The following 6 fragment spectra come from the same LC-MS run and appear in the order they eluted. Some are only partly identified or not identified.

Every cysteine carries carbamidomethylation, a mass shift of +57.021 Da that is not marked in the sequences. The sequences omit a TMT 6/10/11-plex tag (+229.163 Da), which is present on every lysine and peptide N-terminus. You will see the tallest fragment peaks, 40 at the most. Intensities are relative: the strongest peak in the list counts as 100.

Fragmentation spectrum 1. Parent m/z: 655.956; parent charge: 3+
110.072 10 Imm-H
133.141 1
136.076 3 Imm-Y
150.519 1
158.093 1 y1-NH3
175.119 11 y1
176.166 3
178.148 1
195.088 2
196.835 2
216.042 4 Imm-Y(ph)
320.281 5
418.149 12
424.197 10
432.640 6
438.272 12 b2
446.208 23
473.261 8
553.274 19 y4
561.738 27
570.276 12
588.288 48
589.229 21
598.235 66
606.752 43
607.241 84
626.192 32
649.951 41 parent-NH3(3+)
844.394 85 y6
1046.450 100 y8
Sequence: AHY(+79.97)THSDYQYSQR picked at isotope +1
Confidence: 0.70
Neutral mass: 1964.846 Da (M+1 peak)

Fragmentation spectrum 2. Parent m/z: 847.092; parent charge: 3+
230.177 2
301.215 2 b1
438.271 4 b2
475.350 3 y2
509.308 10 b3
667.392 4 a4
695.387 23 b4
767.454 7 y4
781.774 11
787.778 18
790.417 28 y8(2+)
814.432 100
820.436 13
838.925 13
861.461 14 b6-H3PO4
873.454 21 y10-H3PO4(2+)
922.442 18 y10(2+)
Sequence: AHAWPS(+79.97)PY(+79.97)KDYEVK picked at isotope +1
Confidence: 0.85
Elemental formula: C104[13C]12H173N22[15N]3O34P2 | Theoretical neutral mass: 2537.2366 Da | Explained intensity: 46% | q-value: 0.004 | Neutral mass: 2538.254 Da (M+1 peak)

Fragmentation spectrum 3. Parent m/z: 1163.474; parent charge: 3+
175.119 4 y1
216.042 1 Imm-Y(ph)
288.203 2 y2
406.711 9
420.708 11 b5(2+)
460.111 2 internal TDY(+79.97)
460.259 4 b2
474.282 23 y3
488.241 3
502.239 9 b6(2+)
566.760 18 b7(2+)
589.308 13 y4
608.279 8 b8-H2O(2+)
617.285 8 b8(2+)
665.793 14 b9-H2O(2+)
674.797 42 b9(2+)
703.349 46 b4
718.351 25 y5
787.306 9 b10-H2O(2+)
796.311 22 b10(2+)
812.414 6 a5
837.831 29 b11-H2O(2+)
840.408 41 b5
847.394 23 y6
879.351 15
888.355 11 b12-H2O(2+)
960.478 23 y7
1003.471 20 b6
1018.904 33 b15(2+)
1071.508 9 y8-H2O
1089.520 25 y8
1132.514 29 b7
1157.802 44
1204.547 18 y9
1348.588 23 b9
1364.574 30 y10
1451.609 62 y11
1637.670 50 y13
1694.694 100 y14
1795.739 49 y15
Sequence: TEQDHYETDY(+79.97)TTGGESCDELEEDWIR picked at isotope +1
Confidence: 0.80
Other contenders: TEQDHYETDYT(+79.97)TGGESCDELEEDWIR picked at isotope +1, 0.10; TEQDHYET(+79.97)DYTTGGESCDELEEDWIR picked at isotope +1, 0.05
Too few site-determining ions to place the modification firmly.
Neutral mass: 3487.400 Da (M+1 peak)

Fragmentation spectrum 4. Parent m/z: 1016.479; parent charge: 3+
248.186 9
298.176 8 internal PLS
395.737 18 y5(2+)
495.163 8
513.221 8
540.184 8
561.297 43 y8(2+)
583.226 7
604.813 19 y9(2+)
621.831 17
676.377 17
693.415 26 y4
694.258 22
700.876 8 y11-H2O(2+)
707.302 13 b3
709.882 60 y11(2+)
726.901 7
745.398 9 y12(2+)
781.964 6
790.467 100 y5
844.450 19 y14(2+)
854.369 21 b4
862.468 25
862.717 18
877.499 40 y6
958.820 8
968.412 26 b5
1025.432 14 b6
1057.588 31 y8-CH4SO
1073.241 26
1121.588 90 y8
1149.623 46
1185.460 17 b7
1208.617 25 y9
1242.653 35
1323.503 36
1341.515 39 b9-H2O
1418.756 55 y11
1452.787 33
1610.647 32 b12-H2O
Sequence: Y(+79.97)AYFNGCSSPTAPLSPM(+15.99)SPPGYK picked at isotope +1
Confidence: 0.75
Other contenders: YAY(+79.97)FNGCSSPTAPLSPM(+15.99)SPPGYK picked at isotope +1, 0.20
Too few site-determining ions to place the modification firmly.
Neutral mass: 3046.415 Da (M+1 peak)

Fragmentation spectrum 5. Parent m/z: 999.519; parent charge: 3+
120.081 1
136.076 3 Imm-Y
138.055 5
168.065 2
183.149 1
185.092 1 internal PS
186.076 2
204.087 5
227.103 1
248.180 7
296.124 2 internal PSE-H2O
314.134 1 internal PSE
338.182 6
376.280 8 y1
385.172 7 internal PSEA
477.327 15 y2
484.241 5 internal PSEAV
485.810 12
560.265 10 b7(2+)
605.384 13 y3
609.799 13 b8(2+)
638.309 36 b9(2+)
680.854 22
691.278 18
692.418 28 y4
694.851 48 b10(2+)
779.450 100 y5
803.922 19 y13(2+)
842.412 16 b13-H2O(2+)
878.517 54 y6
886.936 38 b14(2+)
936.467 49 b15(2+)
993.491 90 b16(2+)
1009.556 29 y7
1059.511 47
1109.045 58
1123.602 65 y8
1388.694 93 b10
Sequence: RNYGGVY(+79.97)VGLPSEAVNMVSSQTK picked at isotope +2
Confidence: 0.70
Other contenders: RNY(+79.97)GGVYVGLPSEAVNMVSSQTK picked at isotope +2, 0.25
Too few site-determining ions to place the modification firmly.
Neutral mass: 2995.535 Da (M+2 peak)

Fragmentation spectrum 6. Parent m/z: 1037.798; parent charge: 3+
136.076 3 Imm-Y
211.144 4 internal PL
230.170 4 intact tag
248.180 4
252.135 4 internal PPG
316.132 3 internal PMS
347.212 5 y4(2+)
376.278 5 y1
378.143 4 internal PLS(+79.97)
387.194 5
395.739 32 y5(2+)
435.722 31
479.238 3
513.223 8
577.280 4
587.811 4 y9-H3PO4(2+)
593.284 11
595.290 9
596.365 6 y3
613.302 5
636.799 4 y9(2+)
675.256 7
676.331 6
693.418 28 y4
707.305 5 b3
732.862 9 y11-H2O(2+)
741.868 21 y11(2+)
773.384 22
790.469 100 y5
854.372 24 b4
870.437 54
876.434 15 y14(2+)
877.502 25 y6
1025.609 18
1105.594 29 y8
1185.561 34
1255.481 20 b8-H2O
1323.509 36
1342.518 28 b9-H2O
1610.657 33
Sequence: Y(+79.97)AYFN(+0.98)GCSSPTAPLS(+79.97)PMSPPGYK
Confidence: 0.45
Other contenders: Y(+79.97)AYFNGCSSPTAPLS(+79.97)PMSPPGYK picked at isotope +1, 0.25; Y(+79.97)AYFNGCSSPTAPLSPMSPPGY(+79.97)K picked at isotope +1, 0.05; YAY(+79.97)FNGCSSPTAPLS(+79.97)PMSPPGYK picked at isotope +1, 0.05
Neutral mass: 3110.372 Da

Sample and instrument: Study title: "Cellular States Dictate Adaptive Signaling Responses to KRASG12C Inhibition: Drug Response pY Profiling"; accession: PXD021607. organism=Homo sapiens. Cells lysed in denaturing buffer, reduced/alkylated, trypsin digested, desalted; anti-phosphotyrosine (pY-1000) immunoprecipitation, TMT labelling, IMAC enrichment; nanoLC-MS/MS on Q Exactive HF-X with TMT quantification. Protease for the digest: trypsin.